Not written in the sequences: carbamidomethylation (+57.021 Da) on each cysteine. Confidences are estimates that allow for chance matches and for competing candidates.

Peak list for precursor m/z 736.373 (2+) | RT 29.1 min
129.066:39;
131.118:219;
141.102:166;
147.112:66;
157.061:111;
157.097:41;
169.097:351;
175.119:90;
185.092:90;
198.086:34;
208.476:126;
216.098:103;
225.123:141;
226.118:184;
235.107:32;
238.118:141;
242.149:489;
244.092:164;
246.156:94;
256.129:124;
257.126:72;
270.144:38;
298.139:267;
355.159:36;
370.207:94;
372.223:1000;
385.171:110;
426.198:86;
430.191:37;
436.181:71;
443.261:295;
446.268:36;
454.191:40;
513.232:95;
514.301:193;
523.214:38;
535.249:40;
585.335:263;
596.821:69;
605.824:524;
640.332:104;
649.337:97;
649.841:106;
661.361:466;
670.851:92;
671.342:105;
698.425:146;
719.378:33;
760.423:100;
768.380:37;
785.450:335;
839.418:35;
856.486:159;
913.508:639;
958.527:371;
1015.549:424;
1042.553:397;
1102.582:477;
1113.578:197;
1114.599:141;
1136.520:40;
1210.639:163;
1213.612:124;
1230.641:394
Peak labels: y1 = 147.112 | y3 = 372.223 | y4 = 443.261 | y5 = 514.301 | y6 = 585.335 | y7 = 698.425 | y8 = 785.450 | y9 = 856.486 | y10 = 913.508 | y11 = 1042.553 | y12 = 1113.578 | y13 = 1210.639 | y13^2+ = 605.824 | y14^2+ = 649.337 | b5 = 430.191 | y13-H2O^2+ = 596.821 | y14-H2O^2+ = 640.332 | b2-H2O = 157.061 | b3-H2O = 244.092 | int(GA) = 129.066 | int(PA-CO) = 141.102 | int(SP-CO) = 157.097 | int(PA) = 169.097 | int(SP) = 185.092 | int(GAS-H2O) = 198.086 | int(GAS) = 216.098 | int(PQ) = 226.118 | int(SPA-H2O) = 238.118 | int(SPA) = 256.129 | int(PAE) = 298.139 | int(PAEG) = 355.159 | int(SPAE) = 385.171 | int(PAEGA) = 426.198 | int(PAEGAS) = 513.232 | y14^2+ M+1 = 649.841
Possible identities:
- SSSPAEGASLAAAPQK 0.99
Modifications: none
Calculated mass: 1470.7314 Da
Share of listed intensity explained: 61%
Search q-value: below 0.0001
Likely co-fragmented peptide: LQQSGPTVSQTVAR, charge 2, m/z 736.40; its peaks: y1 = 175.119 | b2 = 242.149 | y2 = 246.156 | b3 = 370.207 | y4 = 446.268 | y6 = 661.361 | y9 = 958.527 | y10 = 1015.549 | y11 = 1102.582 | y12 = 1230.641

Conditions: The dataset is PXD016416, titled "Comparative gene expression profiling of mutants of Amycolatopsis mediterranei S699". Sample source (organism): Amycolatopsis mediterranei S699. Conditions of this sample: material: cells. Protein cleavage by trypsin. Instrument used: Q Exactive.